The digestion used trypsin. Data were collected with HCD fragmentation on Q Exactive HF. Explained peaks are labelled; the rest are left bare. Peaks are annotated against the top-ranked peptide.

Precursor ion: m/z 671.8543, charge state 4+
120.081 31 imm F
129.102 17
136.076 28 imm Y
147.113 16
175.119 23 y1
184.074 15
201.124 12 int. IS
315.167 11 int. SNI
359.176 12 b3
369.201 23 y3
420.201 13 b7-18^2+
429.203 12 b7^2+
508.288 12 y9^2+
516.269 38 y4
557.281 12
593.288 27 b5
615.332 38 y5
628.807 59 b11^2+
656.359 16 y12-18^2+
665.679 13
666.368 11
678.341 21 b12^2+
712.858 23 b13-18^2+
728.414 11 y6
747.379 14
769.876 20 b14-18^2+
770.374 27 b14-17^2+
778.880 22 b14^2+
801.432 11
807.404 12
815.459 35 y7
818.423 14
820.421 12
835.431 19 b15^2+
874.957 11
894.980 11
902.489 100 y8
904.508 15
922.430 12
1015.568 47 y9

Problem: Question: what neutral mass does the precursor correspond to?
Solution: 2683.388 Da, obtained as 4 × (m/z − 1.00728).

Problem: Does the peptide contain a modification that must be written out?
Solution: None.

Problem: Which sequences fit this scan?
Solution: PFNPHYTITNAVSNIISSLVFGHR
Reliability: high, 99%
Lower-ranked matches: none found

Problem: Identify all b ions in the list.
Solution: b3, b5, b7, b11, b12, b14 and b15.

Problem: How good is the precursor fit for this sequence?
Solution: Computed m/z 671.8540, giving +0.4 ppm error.

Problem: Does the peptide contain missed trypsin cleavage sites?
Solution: It has none.